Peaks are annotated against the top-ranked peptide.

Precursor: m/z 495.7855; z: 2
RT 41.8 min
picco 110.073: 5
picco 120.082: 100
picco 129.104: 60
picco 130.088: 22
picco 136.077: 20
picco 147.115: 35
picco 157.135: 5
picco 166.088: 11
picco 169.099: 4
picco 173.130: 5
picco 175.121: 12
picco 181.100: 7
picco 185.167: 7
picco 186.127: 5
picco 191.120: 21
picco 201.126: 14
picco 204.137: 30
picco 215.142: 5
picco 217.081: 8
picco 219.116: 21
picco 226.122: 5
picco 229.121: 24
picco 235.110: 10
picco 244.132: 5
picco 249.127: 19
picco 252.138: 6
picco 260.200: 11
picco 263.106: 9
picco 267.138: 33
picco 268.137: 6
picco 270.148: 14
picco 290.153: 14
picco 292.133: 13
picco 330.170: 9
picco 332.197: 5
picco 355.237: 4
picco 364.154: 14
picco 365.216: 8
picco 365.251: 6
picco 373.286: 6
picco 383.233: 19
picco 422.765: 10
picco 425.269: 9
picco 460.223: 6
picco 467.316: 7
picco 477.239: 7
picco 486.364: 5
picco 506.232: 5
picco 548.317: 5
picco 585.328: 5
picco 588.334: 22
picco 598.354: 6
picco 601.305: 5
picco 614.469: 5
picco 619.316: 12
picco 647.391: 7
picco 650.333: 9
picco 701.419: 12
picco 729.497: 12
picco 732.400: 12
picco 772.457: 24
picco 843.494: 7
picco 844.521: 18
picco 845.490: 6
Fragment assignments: y1 = 175.121, y3 = 425.269, y4 = 588.334, y5 = 701.419, y6 = 772.457, y7 = 843.494, b2 = 219.116, b3 = 290.153, a2 = 191.120, immonium H = 110.073, immonium F = 120.082, immonium Y = 136.077
Ranked matches:
- FAALYLHR - 99%
Elemental formula: C48H71N13O10
Error: +11.9 ppm
Explained intensity: 31%
Bond coverage: 6 of 7
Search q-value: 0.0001
Neutral mass: 989.556 Da

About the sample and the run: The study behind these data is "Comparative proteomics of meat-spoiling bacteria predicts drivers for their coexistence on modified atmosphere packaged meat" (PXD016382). Sample conditions: material: bacterial cells; medium: meat simulation medium; time: exponential growth phase. The peptides come from proteins digested with trypsin. Spectra were acquired by HCD fragmentation; the instrument was Q Exactive HF-X.